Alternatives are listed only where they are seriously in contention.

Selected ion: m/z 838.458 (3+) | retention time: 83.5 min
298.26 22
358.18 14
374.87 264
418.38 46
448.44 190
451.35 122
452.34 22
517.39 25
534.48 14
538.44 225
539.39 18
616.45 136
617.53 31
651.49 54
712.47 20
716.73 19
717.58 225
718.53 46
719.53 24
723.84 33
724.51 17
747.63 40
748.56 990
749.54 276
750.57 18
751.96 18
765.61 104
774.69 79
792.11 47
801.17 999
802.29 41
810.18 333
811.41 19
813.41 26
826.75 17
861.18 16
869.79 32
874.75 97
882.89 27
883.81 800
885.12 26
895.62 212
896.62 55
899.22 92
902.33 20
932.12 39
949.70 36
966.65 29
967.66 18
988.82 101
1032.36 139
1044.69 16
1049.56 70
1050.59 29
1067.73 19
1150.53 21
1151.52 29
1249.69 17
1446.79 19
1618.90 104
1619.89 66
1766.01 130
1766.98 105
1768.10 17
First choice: (+304.21)-IVVTPDDGTDETAFPISK(+304.21)
Confidence in the match: 0.99
Modifications: a TMTpro tag on the N-terminus and a TMTpro tag on K18; Monoisotopic mass: 2512.3558 Da; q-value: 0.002; Protein match: DNA-directed RNA polymerase subunit beta' (rpoC, A0A5P2AQ25); Residues: 1064-1081; Precursor neutral mass: 2512.352 Da
Fragment assignments: [(451.35, "y1"), (538.44, "y2"), (651.49, "y3"), (748.56, "y4"), (374.87, "y4 2+"), (895.62, "y5"), (448.44, "y5 2+"), (966.65, "y6"), (1067.73, "y7"), (899.22, "y14 2+"), (418.38, "b1"), (517.39, "b2"), (616.45, "b3"), (717.58, "b4"), (1044.69, "b7"), (1446.79, "b11"), (723.84, "b11 2+"), (774.69, "b12 2+"), (1618.90, "b13"), (810.18, "b13 2+"), (1766.01, "b14"), (883.81, "b14 2+"), (932.12, "b15 2+"), (988.82, "b16 2+"), (1032.36, "b17 2+"), (765.61, "b12-H2O 2+"), (801.17, "b13-H2O 2+"), (874.75, "b14-H2O 2+"), (452.34, "y1 isotope"), (539.39, "y2 isotope"), (617.53, "b3 isotope"), (718.53, "b4 isotope"), (749.54, "y4 isotope"), (896.62, "y5 isotope"), (967.66, "y6 isotope"), (1619.89, "b13 isotope"), (1766.98, "b14 isotope")]

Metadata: This one is from Streptomyces venezuelae. Sample details: strain: NRRL B-65442; material: mycelium from agar colonies; time: 5 days; mixed channels: wild type and mtrA deletion, each on MYM agar and R2YE agar; genome: NZ_CP018074.1. Proteins were cut into peptides with trypsin. Instrument used: Orbitrap Eclipse. Fragmentation used: CID. Low-resolution MS/MS; allow 0.5 m/z on fragment masses.